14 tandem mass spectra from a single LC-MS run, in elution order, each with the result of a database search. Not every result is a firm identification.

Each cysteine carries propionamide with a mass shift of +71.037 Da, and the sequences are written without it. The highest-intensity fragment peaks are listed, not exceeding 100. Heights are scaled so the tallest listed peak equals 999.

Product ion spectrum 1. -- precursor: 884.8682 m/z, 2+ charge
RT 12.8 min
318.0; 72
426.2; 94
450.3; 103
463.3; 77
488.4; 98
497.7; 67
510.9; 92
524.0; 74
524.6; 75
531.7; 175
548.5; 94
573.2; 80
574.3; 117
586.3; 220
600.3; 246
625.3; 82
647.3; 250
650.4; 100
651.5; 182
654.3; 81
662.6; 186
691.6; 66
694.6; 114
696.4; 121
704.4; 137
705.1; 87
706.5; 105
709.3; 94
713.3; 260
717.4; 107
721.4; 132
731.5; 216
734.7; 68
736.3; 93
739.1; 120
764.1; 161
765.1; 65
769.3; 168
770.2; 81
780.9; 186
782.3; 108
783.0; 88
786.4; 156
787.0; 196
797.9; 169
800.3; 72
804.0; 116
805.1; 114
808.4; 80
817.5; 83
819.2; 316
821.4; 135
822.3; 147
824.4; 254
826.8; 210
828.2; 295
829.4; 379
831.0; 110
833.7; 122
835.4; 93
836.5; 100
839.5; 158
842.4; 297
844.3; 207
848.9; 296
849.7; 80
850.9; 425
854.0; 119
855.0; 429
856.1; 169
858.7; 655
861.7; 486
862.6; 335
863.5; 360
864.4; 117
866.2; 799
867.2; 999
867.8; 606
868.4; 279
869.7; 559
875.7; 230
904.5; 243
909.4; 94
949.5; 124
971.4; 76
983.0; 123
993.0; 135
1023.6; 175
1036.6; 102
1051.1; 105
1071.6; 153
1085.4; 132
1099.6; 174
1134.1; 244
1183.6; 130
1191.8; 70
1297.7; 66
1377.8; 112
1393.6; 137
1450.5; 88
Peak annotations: none made
Ranking: unassigned

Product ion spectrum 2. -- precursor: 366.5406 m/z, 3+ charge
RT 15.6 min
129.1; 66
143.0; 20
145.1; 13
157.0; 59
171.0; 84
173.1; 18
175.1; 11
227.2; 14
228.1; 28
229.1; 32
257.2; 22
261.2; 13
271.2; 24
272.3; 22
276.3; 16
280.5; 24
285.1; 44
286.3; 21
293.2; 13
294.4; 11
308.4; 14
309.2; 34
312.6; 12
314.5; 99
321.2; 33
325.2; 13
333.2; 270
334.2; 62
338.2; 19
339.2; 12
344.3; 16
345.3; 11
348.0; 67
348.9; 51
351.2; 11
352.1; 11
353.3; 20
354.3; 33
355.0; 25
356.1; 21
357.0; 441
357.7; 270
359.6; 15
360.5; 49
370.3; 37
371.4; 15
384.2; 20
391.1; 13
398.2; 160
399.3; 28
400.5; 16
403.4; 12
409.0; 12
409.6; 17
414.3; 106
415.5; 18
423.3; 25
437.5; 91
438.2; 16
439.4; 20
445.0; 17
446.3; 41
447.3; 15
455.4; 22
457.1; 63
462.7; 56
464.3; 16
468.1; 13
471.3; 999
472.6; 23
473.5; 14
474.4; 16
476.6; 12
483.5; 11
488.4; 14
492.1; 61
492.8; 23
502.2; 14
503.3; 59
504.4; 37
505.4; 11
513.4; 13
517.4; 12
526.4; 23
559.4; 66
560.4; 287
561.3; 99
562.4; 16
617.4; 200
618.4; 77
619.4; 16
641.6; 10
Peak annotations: none made
Ranking: unassigned

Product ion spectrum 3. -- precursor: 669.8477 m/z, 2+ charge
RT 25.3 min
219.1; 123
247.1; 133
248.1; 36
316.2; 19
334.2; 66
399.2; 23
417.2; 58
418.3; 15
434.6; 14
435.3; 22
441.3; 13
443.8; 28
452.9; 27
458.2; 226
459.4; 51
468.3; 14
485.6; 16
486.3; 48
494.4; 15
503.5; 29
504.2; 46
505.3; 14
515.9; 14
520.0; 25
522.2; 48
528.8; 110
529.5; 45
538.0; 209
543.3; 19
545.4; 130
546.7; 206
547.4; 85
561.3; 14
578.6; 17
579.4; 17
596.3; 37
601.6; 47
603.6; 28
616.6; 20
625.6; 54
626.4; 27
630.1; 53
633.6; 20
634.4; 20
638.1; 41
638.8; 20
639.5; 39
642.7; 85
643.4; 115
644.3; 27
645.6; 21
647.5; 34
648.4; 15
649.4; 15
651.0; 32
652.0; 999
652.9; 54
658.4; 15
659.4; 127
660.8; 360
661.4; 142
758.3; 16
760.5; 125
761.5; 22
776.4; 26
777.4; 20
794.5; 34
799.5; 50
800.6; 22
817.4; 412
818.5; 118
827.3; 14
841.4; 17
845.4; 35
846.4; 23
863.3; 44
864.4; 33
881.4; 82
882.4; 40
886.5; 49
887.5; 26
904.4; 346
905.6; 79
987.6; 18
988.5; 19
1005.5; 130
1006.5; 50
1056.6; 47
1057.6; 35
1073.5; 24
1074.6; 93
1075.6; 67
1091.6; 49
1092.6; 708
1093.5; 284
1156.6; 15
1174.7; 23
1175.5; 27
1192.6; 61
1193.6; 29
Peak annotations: none made
Ranking: no confident match

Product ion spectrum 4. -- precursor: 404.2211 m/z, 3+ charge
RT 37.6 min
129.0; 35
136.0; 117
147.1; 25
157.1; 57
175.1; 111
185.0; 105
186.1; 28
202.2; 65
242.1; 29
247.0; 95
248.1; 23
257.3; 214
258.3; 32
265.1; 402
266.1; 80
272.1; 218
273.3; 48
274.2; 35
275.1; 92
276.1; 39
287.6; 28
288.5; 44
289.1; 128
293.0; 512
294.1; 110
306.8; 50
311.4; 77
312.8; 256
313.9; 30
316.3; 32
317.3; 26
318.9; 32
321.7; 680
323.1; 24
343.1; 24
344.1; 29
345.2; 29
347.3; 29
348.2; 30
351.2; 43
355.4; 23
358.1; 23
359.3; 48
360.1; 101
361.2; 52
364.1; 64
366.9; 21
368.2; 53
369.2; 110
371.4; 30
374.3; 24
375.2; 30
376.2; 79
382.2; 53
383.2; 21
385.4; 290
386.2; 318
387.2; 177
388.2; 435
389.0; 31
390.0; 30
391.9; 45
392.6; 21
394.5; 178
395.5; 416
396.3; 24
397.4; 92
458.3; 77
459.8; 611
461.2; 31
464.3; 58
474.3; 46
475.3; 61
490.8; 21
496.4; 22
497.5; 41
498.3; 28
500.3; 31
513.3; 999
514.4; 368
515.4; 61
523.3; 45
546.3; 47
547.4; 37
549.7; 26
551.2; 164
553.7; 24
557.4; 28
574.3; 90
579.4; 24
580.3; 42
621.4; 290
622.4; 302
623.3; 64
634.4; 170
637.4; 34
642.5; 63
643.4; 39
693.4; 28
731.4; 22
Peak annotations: 136.0 (Imm-Y), 175.1 (y1), 257.3 (y4 2+), 265.1 (a2), 272.1 (y2), 275.1 (b2-H2O), 293.0 (b2), 312.8 (y5-H2O 2+), 321.7 (y5 2+), 388.2 (b3-H2O), 389.0 (b3-H2O M+1), 397.4 (b6-H2O 2+), 459.8 (y7 2+), 513.3 (y4), 514.4 (y4 M+1), 551.2 (b4-H2O)
Ranking:
  EYLYELKPR, toss-up

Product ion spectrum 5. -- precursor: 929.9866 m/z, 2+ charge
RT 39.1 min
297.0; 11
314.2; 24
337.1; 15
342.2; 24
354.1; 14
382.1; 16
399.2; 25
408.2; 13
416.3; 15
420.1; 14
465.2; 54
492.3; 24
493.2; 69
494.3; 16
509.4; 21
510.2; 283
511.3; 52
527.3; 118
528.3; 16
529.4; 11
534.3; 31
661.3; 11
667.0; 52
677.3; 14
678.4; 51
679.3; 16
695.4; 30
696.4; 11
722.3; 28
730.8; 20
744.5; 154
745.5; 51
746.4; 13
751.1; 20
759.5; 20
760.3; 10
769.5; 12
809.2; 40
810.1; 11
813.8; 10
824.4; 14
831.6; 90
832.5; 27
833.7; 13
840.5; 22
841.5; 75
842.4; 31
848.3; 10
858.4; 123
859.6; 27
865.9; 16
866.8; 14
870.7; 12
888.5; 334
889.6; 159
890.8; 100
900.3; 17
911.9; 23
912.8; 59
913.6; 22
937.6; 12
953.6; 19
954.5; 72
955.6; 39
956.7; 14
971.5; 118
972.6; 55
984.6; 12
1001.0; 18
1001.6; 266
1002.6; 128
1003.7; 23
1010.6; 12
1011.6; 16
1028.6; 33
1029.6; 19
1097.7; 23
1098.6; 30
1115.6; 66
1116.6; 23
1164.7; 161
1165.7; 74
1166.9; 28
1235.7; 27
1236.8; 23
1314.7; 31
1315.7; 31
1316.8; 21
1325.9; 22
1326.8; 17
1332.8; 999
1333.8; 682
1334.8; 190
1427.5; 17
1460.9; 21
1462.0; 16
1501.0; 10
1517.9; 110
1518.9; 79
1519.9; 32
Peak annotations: none made
Ranking: unknown

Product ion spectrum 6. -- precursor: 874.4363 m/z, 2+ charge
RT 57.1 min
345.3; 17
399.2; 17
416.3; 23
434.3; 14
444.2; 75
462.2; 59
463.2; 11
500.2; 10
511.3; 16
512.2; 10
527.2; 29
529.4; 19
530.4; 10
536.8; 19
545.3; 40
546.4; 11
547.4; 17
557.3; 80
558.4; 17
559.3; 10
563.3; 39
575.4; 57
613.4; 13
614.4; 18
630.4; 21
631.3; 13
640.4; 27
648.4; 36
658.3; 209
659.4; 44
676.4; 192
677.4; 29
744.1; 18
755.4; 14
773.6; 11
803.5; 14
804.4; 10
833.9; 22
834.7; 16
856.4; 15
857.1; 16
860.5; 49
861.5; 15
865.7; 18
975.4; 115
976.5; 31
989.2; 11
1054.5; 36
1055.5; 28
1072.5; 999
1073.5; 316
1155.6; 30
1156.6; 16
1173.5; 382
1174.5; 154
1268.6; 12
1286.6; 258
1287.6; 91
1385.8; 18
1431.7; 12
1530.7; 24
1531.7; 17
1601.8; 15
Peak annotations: none made
Ranking: not identified

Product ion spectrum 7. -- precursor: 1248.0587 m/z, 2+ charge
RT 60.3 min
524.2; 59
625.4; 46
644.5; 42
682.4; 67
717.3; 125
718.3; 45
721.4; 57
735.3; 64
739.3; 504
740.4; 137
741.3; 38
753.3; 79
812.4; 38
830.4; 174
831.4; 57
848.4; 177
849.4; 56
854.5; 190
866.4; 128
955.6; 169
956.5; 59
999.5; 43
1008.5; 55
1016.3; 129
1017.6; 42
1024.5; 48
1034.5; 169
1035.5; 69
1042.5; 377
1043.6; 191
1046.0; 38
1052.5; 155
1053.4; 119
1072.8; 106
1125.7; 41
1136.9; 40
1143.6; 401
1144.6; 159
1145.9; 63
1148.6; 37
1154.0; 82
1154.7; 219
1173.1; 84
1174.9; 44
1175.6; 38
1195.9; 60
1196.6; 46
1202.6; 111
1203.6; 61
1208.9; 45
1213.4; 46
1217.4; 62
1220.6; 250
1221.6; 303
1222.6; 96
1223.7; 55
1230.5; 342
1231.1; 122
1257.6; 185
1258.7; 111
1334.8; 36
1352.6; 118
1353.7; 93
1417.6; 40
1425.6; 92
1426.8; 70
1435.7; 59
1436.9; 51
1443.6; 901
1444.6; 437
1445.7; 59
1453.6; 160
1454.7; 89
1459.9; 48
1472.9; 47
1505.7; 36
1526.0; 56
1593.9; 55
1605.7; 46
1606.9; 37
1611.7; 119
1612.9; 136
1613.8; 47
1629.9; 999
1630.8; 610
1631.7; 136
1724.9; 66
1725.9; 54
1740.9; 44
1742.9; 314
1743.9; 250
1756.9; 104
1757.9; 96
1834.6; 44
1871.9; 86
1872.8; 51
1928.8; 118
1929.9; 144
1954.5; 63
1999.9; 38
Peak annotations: none made
Ranking: unassigned

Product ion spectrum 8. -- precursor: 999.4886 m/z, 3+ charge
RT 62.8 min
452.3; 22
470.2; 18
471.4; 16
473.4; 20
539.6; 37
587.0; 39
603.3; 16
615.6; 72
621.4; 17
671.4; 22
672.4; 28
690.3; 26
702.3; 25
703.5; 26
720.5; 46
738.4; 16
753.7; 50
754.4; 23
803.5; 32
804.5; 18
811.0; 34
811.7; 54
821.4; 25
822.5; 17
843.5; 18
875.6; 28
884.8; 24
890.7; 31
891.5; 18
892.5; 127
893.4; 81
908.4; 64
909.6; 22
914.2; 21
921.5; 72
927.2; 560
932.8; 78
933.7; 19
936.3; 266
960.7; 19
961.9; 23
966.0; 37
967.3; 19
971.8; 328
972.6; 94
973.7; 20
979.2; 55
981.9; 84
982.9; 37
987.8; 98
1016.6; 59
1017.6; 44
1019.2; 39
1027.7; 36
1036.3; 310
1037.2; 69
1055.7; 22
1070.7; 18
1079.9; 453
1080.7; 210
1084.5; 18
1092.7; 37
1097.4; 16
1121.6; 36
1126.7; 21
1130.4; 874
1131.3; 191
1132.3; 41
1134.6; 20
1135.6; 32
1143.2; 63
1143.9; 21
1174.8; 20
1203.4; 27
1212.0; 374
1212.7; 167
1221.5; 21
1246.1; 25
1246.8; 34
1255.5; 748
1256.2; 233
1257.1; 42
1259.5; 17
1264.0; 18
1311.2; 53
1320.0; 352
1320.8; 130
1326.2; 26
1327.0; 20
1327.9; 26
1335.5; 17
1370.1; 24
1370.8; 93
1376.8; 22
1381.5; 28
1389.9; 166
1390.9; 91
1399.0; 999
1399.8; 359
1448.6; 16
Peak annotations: none made
Ranking: unidentified

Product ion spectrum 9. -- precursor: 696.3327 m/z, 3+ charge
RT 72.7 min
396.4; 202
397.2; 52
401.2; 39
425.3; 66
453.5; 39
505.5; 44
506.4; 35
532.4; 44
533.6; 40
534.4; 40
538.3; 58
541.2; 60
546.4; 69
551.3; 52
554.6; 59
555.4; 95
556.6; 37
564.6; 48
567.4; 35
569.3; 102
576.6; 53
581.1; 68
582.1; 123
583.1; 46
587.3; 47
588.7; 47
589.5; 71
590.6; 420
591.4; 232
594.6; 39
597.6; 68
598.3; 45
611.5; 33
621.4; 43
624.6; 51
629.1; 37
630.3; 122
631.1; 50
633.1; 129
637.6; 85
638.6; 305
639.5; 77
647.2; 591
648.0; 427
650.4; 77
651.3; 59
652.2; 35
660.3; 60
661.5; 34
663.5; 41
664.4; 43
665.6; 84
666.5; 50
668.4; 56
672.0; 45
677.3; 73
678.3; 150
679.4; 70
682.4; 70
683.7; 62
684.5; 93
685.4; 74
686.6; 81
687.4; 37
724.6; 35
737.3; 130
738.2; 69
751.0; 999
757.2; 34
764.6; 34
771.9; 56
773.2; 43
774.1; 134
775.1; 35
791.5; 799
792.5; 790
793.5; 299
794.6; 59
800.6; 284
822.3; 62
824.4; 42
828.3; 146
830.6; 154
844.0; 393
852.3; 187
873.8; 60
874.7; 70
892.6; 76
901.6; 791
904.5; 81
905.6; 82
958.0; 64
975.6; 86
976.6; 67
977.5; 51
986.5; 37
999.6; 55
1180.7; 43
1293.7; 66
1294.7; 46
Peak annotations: none made
Ranking: unknown

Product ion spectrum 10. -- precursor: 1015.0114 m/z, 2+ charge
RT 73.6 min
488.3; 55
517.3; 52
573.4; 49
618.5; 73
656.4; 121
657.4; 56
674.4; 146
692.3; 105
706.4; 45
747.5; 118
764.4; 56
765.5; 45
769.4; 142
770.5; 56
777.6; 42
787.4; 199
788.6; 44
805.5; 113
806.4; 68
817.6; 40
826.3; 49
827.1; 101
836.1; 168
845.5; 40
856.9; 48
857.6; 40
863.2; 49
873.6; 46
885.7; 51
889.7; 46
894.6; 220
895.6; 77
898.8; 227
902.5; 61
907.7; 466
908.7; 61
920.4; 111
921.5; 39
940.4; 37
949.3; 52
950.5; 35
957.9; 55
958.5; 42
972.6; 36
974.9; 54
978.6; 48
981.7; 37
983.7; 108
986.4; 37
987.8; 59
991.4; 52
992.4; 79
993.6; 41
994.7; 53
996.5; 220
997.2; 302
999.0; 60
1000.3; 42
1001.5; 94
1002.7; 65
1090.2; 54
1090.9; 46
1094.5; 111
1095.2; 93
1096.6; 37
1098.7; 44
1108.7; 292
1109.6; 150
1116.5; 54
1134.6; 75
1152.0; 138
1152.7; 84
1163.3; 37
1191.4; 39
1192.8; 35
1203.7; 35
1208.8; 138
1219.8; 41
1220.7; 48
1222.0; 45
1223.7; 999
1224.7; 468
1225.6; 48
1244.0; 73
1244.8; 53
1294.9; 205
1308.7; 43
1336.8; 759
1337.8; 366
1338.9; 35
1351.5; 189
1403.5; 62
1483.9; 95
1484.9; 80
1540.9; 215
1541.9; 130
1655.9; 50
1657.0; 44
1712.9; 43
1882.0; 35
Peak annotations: none made
Ranking: unidentified

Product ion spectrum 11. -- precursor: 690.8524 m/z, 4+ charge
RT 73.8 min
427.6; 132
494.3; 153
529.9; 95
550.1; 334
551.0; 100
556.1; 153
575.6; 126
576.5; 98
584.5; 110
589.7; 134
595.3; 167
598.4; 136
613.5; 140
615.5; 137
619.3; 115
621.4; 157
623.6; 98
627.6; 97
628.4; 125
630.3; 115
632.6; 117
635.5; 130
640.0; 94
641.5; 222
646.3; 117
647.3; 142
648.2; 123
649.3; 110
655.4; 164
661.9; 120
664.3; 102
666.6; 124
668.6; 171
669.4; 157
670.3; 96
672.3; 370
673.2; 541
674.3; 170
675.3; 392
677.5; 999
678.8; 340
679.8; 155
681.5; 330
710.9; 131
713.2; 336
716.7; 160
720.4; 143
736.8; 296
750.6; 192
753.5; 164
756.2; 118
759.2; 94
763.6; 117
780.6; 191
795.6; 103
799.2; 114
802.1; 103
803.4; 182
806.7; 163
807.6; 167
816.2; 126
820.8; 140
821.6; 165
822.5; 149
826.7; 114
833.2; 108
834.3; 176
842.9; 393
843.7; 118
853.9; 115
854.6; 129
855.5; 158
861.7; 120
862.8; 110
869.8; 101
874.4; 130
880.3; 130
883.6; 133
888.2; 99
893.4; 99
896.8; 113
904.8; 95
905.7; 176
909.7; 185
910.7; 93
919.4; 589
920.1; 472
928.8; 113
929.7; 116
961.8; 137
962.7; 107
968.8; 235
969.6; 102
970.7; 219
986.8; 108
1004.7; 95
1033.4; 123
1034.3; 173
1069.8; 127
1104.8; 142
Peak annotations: none made
Ranking: unknown

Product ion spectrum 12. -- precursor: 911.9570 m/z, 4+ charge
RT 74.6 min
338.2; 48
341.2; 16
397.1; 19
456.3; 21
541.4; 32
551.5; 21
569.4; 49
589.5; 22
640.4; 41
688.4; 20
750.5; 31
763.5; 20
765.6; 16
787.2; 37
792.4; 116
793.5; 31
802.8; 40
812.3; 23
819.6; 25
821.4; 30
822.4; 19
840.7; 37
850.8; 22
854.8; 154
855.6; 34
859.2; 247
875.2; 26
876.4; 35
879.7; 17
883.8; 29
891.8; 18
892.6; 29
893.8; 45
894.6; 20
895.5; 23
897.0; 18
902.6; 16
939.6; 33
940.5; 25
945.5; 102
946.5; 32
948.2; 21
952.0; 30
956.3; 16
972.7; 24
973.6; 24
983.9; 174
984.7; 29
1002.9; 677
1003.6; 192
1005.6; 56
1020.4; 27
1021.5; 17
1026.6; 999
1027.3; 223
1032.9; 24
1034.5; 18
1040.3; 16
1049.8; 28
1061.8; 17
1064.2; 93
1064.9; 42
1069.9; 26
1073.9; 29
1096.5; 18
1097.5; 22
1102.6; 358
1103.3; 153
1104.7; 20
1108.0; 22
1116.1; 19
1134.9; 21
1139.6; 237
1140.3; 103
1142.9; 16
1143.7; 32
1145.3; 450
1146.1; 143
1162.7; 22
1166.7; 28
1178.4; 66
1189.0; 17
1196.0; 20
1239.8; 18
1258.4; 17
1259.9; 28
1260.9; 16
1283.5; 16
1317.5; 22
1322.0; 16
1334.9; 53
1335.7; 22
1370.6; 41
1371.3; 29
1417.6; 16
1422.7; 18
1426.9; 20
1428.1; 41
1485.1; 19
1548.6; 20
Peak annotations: 338.2 (y2), 456.3 (b4), 569.4 (b5), 640.4 (b6), 792.4 (y6), 793.5 (y6 M+1), 859.2 (b23-H2O 3+), 939.6 (y7), 940.5 (y7 M+1), 945.5 (y23 3+), 983.9 (y24 3+), 1002.9 (y25 3+), 1026.6 (y26 3+), 1064.2 (y27 3+), 1102.6 (y28 3+), 1103.3 (b29 3+), 1145.3 (y29 3+), 1259.9 (y20 2+)
Ranking:
  IVQDIAGDSIDEGFLKELEYKDNIFPEIDYR, very likely
Mods: none
Elemental formula: C165H250N38O55
Matched intensity: 55%
Order not fixed by the main ion series: I1-V2, S9-D11, E12-I24, P26-D29, Y30-R31

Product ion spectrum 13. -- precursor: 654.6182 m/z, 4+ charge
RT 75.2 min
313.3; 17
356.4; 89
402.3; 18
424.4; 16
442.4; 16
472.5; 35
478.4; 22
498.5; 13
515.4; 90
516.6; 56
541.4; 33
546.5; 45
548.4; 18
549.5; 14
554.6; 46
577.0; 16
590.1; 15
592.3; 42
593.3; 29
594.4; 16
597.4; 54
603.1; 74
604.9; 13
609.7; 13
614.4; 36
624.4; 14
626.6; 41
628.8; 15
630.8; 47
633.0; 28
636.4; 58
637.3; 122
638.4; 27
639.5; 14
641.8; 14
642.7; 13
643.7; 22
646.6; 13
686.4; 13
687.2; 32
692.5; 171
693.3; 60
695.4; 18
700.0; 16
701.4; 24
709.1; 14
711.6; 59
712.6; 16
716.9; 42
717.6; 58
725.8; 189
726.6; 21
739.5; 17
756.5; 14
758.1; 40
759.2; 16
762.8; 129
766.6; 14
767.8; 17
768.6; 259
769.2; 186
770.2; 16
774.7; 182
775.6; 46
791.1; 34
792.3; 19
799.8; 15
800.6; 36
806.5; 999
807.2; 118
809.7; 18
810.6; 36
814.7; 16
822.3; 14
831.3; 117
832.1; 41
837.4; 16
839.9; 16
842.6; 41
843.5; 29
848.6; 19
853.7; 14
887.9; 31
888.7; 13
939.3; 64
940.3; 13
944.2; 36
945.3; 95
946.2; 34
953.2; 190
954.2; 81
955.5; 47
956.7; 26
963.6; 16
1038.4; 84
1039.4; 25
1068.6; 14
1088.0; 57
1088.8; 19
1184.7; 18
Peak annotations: 356.4 (y6 2+), 515.4 (y4), 541.4 (b5), 614.4 (y5), 692.5 (y17 3+), 711.6 (y6), 712.6 (y6 M+1), 716.9 (y12 2+), 725.8 (y18 3+), 768.6 (y19 3+), 774.7 (y13 2+), 806.5 (y20 3+), 831.3 (y14 2+), 842.6 (b7), 945.3 (y16 2+), 953.2 (b16 2+), 955.5 (b8), 956.7 (b8 M+1), 1038.4 (y17 2+)
Ranking:
  AKIEVWDILDEVIKDHPVLLNR, near certain
Mods: none
Elemental formula: C120H195N31O34
Matched intensity: 51%
Order not fixed by the main ion series: A1-K2, E11-H16, L19-R22

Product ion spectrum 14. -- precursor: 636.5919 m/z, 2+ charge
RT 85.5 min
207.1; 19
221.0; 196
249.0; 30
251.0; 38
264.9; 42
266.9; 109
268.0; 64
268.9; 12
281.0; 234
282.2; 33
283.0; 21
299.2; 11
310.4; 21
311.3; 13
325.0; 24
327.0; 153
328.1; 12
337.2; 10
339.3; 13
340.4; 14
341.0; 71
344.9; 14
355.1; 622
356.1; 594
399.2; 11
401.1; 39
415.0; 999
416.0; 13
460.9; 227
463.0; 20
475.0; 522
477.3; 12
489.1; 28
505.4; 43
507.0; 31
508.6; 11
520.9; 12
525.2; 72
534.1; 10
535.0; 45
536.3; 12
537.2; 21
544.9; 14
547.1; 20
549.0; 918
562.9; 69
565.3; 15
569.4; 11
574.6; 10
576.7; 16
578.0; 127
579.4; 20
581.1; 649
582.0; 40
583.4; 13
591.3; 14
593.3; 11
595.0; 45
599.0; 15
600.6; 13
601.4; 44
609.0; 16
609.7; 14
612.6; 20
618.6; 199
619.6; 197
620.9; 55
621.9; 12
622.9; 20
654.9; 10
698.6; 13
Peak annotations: none made
Ranking: unknown

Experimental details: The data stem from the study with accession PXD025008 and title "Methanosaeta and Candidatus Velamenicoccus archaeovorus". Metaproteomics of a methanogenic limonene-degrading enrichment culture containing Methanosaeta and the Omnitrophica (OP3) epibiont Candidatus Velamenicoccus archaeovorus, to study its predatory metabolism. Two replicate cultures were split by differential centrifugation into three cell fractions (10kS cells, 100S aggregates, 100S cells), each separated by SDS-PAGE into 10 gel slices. Experimental condition: run type: fraction series; organism: Methanosaeta and Candidatus Velamenicoccus archaeovorus (enrichment culture); material: cells; medium: methanogenic medium with limonene as carbon source; extract: 10 000 S pellet (10kS cells); fraction: gel slice 02. Protein digestion was performed with trypsin. Acquired on LTQ Orbitrap Velos with CID. Fragment masses are of low resolution, good to about 0.5 m/z.